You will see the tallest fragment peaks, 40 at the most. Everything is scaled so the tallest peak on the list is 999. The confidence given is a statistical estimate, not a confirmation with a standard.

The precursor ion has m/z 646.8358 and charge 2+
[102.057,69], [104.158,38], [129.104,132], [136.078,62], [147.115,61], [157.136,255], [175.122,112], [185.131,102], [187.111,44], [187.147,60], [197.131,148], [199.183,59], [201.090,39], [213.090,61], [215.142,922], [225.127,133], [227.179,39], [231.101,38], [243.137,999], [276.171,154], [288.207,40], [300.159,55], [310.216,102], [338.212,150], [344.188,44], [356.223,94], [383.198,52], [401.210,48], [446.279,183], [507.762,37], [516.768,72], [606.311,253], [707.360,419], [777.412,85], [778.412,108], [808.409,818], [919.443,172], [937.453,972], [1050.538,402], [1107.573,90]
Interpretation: ELIETTC[Carbamidomethyl]AVTR, tentative; ELIETTC[Carbamidomethyl]GITR, doubtful
Measured neutral mass: 1291.657 Da
Annotated peaks under the best match:
[102.057,69] <a1>, [104.158,38] <?>, [129.104,132] <?>, [136.078,62] <?>, [147.115,61] <?>, [157.136,255] <?>, [175.122,112] <y1>, [185.131,102] <?>, [187.111,44] <?>, [187.147,60] <?>, [197.131,148] <?>, [199.183,59] <internal LI-CO>, [201.090,39] <?>, [213.090,61] <internal ET-H2O>, [215.142,922] <a2>, [225.127,133] <b2-H2O>, [227.179,39] <internal LI>, [231.101,38] <internal ET>, [243.137,999] <b2>, [276.171,154] <y2>, [288.207,40] <?>, [300.159,55] <?>, [310.216,102] <?>, [338.212,150] <b3-H2O>, [344.188,44] <internal IET>, [356.223,94] <b3>, [383.198,52] <?>, [401.210,48] <?>, [446.279,183] <y4>, [507.762,37] <?>, [516.768,72] <y9-H2O(2+)>, [606.311,253] <y5>, [707.360,419] <y6>, [777.412,85] <?>, [778.412,108] <?>, [808.409,818] <y7>, [919.443,172] <y8-H2O>, [937.453,972] <y8>, [1050.538,402] <y9>, [1107.573,90] <?>

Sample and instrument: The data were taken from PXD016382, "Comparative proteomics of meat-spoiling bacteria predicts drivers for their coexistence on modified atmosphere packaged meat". The sample: material: bacterial cells; medium: meat simulation medium; time: exponential growth phase. Enzymatic digestion was performed using trypsin. Mass spectrometer Q Exactive HF-X, fragmentation HCD.